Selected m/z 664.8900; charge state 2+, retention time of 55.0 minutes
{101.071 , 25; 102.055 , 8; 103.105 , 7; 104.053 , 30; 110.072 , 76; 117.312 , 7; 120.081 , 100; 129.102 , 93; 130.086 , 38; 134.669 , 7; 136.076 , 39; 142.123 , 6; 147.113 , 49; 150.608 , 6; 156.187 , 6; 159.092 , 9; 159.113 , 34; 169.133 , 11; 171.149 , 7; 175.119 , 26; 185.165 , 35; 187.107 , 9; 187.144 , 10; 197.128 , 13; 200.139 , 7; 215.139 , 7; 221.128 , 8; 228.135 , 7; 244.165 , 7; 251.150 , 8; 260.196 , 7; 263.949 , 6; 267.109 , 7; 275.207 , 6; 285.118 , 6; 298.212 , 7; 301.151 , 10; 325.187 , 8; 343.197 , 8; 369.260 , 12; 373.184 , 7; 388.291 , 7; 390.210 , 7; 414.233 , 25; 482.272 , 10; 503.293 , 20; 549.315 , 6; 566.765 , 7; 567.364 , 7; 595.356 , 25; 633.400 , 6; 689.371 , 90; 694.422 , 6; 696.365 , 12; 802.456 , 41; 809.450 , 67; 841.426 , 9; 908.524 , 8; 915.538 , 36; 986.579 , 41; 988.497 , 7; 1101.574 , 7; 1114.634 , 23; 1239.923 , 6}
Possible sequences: {"ITQALIWLSQR": "firm"}
Chemical formula: C61H101N17O16; Monoisotopic mass: 1327.7612 Da; Mass error: +3.2 ppm; Share of listed intensity explained: 38%; Taxon: Homo sapiens; Observed mass: 1327.765 Da; Specificity: one end was not made by the enzyme
Peak identities: 101.071 is Imm-Q | 159.092 is Imm-W | 175.119 is y1 | 187.144 is a2 | 197.128 is b2-H2O | 215.139 is b2 | 298.212 is internal ALI | 301.151 is internal TQA | 325.187 is b3-H2O | 343.197 is b3 | 373.184 is y3-NH3 | 390.210 is y3 | 414.233 is b4 | 503.293 is y4 | 689.371 is y5 | 802.456 is y6 | 809.450 is b7-NH3 | 915.538 is y7 | 986.579 is y8 | 1114.634 is y9

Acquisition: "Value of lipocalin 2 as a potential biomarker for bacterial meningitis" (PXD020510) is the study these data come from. The sample was prepared from Homo sapiens. Sample conditions: material: cerebrospinal fluid. The proteins had been digested by trypsin. Spectra were acquired on Q Exactive HF.